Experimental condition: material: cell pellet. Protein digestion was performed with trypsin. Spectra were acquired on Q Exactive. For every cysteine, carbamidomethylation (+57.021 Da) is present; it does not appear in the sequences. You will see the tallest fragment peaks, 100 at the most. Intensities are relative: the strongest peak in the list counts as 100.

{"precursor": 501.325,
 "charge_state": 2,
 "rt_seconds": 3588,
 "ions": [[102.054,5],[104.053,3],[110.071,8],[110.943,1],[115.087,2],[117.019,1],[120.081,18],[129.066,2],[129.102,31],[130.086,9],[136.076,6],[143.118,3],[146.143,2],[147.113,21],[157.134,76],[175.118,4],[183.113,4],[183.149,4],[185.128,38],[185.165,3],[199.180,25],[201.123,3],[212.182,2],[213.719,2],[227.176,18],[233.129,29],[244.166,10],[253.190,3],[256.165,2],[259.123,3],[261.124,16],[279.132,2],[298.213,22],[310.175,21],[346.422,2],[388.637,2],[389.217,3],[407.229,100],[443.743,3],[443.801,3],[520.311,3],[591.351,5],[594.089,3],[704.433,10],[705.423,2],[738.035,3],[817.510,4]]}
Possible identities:
  ALLLAIPYK 99%
PTMs: none
Chemical formula: C50H84N10O11
Backbone bonds with an ion: 7 of 8
From protein: ABC transporter, substrate-binding protein, family 5 (FUT82_03570, A0A0B7GVL9)
Neutral mass: 1000.635 Da
Residues the ladder does not order: A1-L2
Identified fragments: y(1) +K = 147.113, y(2) +Y = 310.175, y(3) +P = 407.229, y(4) +I = 520.311, y(5) +A = 591.351, y(6) +L = 704.433, y(7) +L = 817.510, b(2) +AL = 185.128, b(3) +L = 298.213, y(1)-H2O = 129.102, y(1)-NH3 = 130.086, y(3)-H2O = 389.217, a(2) = 157.134, LL-CO internal = 199.180, LL internal = 227.176, PY-CO internal = 233.129, PY internal = 261.124, immonium Y = 136.076